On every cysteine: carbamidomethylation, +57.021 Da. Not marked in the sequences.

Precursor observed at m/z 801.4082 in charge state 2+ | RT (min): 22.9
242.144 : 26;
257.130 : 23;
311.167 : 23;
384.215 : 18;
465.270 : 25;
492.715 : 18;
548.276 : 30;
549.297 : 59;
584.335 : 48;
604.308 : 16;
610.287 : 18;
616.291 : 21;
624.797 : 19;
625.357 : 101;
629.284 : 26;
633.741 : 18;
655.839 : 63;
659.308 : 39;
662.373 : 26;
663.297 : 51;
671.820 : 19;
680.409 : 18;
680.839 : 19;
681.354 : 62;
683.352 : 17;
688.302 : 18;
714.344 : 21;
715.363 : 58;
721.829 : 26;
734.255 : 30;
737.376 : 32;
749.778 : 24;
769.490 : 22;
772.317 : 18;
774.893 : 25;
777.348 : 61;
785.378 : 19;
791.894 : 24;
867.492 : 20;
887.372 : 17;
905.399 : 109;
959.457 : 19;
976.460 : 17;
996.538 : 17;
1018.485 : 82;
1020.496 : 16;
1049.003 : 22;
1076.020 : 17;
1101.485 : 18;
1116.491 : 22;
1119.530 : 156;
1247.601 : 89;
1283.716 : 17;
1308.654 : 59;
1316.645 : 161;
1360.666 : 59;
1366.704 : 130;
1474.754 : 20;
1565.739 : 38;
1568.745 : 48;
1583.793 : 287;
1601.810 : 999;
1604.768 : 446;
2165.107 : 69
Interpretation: QLLQTLQNDSTNAR - 0.99
Mods: none | Formula: C65H112N22O25 | Calculated monoisotopic mass: 1600.8169 Da | Error: -9.4 ppm | Share of listed intensity explained: 44% | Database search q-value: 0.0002 | Protein's organism: Periconia digitata | Order not shown by the fragments: S10-R14
Peak annotations:
242.144,b2
465.270,b4-H2O
548.276,y5
584.335,b5
663.297,y6
680.839,y12++
737.376,y13++
777.348,y7
887.372,y8-H2O
905.399,y8
1018.485,y9
1119.530,y10
1247.601,y11
1360.666,y12
1601.810,precursor

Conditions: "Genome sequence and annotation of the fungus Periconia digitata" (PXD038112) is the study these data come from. Sample organism: Periconia digitata. Conditions of this sample: strain: Y3 (CNCM I-4278); material: mycelium. Protease used: trypsin. Acquisition was done on timsTOF Pro.